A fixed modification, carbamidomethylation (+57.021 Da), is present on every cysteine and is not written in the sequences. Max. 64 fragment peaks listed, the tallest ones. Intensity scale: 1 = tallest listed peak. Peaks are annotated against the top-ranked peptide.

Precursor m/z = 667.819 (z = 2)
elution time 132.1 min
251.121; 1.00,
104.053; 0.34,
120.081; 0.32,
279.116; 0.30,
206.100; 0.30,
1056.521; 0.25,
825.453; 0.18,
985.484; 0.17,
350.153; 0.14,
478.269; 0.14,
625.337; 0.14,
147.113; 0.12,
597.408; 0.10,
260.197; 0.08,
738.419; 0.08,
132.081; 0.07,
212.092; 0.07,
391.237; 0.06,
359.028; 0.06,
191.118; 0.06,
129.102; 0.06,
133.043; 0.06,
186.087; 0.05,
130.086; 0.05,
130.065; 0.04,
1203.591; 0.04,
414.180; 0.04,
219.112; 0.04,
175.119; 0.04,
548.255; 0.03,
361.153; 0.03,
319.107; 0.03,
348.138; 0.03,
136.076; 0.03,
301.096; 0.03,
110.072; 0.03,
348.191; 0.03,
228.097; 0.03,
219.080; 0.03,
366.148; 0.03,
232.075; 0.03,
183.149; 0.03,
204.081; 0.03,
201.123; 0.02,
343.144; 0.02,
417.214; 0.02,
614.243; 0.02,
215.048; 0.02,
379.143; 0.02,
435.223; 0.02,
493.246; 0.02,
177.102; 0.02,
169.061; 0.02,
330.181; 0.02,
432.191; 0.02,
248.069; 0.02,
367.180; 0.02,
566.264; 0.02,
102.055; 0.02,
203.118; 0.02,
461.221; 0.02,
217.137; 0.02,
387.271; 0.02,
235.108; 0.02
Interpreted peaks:
y1 +K 147.113
y2 +I 260.197
y3 +M 391.237
y4 +S 478.269
y5 +F 625.337
y6 +L 738.419
y7 +S 825.453
y8 +C 985.484
y8++ 493.246
y9 +A 1056.521
y10 +F 1203.591
b2 +MF 279.116
b3 +A 350.153
y1-H2O 129.102
y1-NH3 130.086
a2 251.121
int(FA-CO) 191.118
int(SL) 201.123
int(AC-CO) 204.081
int(SM) 219.080
int(FA) 219.112
int(AC) 232.075
int(FS) 235.108
int(CS) 248.069
int(ACS-H2O) 301.096
int(ACS) 319.107
int(SLF-H2O) 330.181
int(CSL-H2O) 343.144
int(FSM-H2O) 348.138
int(SLF) 348.191
int(CSL) 361.153
int(FSM) 366.148
int(FAC) 379.143
int(ACSL) 432.191
int(SLFS) 435.223
imm M 104.053
imm F 120.081
imm C(cam) 133.043
ID: MFACSLFSMIK (99%)
Share of listed intensity explained: 78%
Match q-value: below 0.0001
Taxon: Dicentrarchus labrax
Order taken from the database: none

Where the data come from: The specimen is from Dicentrarchus labrax. Proteins were subjected to digestion with trypsin. Measured on Q Exactive.